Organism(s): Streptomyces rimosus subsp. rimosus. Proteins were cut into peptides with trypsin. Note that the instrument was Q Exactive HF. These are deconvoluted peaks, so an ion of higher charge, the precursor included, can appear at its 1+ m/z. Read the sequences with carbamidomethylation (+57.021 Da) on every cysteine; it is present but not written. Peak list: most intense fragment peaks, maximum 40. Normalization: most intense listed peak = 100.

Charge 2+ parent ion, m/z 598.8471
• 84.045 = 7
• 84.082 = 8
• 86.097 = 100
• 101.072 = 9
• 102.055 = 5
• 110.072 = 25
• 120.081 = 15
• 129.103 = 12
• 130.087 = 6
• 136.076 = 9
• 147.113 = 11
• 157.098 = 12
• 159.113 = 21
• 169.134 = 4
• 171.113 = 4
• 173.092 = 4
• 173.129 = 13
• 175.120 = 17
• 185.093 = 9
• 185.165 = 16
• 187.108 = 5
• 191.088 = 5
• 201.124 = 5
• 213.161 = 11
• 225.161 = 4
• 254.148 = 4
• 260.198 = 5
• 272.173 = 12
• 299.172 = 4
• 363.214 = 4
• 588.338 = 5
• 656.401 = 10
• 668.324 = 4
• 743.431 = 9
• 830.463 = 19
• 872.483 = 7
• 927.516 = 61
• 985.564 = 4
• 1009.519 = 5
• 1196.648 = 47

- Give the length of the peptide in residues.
  It has 12 residues.

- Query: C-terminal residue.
  K, lysine.

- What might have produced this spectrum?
  VGLPSSPDALLK
Conf.: high, 99%
Other contenders: n/a

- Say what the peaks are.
  y1	147.113
y2	260.198
y6	656.401
y7	743.431
y8	830.463
y9	927.516
b2	157.098
y1-NH3	130.087
y7-H2O(2+)	363.214
a2	129.103
int. GL	171.113
int. PS	185.093
imm(K-NH3)	84.082
imm(L/I)	86.097

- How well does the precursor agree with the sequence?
  The calculated m/z equals 598.8479; accordingly, the error equals -1.3 ppm.

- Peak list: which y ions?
  y1, y2, y6, y7, y8 and y9.

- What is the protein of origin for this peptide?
  Endonuclease (SRIMR7_05095, A0ABY3YU20), residues 173 to 184.

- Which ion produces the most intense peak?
  At m/z 86.097: imm(L/I), corresponding to the immonium ion of leucine or isoleucine.